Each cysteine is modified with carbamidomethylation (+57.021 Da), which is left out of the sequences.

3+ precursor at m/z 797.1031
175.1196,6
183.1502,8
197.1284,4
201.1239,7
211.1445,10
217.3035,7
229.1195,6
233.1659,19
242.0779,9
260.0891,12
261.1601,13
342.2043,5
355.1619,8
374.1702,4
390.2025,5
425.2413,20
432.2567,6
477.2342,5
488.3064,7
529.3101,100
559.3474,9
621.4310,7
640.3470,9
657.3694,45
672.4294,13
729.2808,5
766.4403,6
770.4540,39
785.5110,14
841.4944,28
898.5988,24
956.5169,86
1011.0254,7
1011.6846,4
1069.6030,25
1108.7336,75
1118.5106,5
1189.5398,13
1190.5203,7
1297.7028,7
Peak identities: a2 233.1659; b2 261.1601; int(VLE) 342.2043; b3 390.2025; b4 477.2342; y4 488.3064; y5 559.3474; int(PILLLA) 621.4310; y6 672.4294; y7 785.5110; y8 898.5988; y9 1011.6846; y10 1108.7336; b10 1118.5106
Best candidate: FLESVEGNQNYPILLLAVLEK (0.99)
Modifications: none | Formula: C111H177N25O33 | Monoisotopic mass: 2388.2941 Da | Precursor mass error: -2.8 ppm | Bond coverage: 11 of 20 | Protein: Exportin-2 (cse1l, Q7SZC2) | Position in protein: 32-52 | Stretches of unproven order: F1-L2, V5-N10, V18-K21

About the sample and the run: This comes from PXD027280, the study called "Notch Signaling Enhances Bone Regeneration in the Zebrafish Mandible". Origin (species): Danio rerio. Sample details: material: regenerating mandible tissue. Proteolysis was carried out with trypsin. The instrument in this experiment was Q Exactive HF. The peak lists were processed by MaxQuant, which moves fragments of known charge to their 1+ m/z.